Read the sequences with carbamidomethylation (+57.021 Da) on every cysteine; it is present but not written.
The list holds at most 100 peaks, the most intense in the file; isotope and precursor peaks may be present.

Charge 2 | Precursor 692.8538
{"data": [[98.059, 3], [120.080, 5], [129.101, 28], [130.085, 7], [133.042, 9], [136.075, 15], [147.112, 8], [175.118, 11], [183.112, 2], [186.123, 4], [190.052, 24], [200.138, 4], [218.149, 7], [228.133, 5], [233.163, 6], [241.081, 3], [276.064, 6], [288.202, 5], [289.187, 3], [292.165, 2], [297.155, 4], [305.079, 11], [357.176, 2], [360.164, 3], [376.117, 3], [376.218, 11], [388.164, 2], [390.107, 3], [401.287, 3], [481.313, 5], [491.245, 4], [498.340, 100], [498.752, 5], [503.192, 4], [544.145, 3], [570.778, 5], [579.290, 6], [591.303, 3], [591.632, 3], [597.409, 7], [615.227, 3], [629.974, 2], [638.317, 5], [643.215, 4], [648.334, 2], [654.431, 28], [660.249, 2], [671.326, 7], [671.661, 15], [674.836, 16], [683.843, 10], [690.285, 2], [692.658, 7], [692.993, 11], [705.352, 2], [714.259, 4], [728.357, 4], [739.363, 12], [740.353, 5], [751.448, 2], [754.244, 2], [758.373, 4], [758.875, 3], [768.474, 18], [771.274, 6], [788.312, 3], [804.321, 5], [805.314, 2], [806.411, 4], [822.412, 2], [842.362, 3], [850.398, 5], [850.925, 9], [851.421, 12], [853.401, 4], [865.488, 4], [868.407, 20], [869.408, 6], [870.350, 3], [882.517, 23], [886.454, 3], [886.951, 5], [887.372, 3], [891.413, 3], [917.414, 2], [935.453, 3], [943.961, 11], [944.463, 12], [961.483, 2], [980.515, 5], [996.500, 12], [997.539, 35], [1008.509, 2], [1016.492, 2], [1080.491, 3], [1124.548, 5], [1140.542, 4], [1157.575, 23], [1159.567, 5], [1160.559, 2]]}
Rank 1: AGVCDNNGVPIIR
Match probability: 99%
Molecular formula: C57H97N19O19S
Mass error: +0.1 ppm
Share of listed intensity explained: 45%
Taxon: Pisum sativum
Neutral mass: 1383.693 Da
Labelled peaks: 175.118 y1; 288.202 y2; 401.287 y3; 498.340 y4; 597.409 y5; 654.431 y6; 768.474 y7; 882.517 y8; 997.539 y9; 1157.575 y10; 579.290 y10 2+; 228.133 b3; 388.164 b4; 503.192 b5; 887.372 b9; 481.313 y4-NH3; 751.448 y7-NH3; 865.488 y8-NH3; 980.515 y9-NH3; 1140.542 y10-NH3; 570.778 y10-NH3 2+; 648.334 y12-H2O 2+; 714.259 b7-NH3; 771.274 b8-NH3; 200.138 a3; 683.843 prec-H2O 2+; 276.064 int. CD; 390.107 int. CDN; 133.042 imm C(cam)

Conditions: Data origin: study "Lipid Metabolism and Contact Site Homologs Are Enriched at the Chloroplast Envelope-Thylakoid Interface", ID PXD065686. Taxonomy: Lathyrus oleraceus. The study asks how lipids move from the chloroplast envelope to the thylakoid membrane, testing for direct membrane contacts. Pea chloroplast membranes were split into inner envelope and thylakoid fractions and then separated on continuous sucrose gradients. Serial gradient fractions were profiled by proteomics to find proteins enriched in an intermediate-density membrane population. Sample conditions: material: chloroplast membrane fraction; extract: sucrose gradient membrane fraction, in-gel tryptic digest. The protease here was trypsin. The instrument was Orbitrap Eclipse.